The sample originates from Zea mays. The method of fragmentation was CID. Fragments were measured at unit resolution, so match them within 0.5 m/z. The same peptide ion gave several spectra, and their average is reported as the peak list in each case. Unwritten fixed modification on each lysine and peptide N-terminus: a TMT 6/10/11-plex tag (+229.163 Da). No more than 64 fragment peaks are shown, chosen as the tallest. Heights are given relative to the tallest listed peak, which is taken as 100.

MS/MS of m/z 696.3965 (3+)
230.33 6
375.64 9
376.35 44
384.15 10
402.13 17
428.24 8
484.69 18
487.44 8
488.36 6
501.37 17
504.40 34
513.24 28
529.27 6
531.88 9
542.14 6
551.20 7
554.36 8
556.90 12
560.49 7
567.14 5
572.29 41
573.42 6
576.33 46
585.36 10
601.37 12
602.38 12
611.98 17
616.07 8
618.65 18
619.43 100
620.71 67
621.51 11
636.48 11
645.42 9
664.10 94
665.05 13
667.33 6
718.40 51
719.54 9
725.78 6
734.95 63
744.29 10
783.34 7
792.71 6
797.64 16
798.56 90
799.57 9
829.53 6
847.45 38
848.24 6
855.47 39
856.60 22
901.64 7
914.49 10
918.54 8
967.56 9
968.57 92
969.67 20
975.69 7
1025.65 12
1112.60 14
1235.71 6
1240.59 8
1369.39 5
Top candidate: QVDIIGLGSGAEVDQK (confidence 0.99)
Molecular formula: C85[13C]8H157N21[15N]2O30
Monoisotopic mass: 2086.1676 Da
Share of listed intensity explained: 72%
Backbone bonds with an ion: 12 of 15
Fragment matches:
y1 376.35
y2 504.40
y3 619.43
y4 718.40
y5 847.45
y6 918.54
y7 975.69
y8^2+ 531.88
y9^2+ 560.49
y11^2+ 645.42
b3 572.29
b5 798.56
b6 855.47
b6^2+ 428.24
b7 968.57
b8 1025.65
b8^2+ 513.24
b9 1112.60
b9^2+ 556.90
b10^2+ 585.36
b11 1240.59
b11^2+ 620.71
b13^2+ 734.95
y3-18 601.37
y5-18 829.53
y9-18^2+ 551.20
y11-18^2+ 636.48
b3-18 554.36
b4-18 667.33
b10-18^2+ 576.33
b11-18^2+ 611.98
b14-18^2+ 783.34
b3 M+1 573.42
y4 M+1 719.54
b5 M+1 799.57
b7 M+1 969.67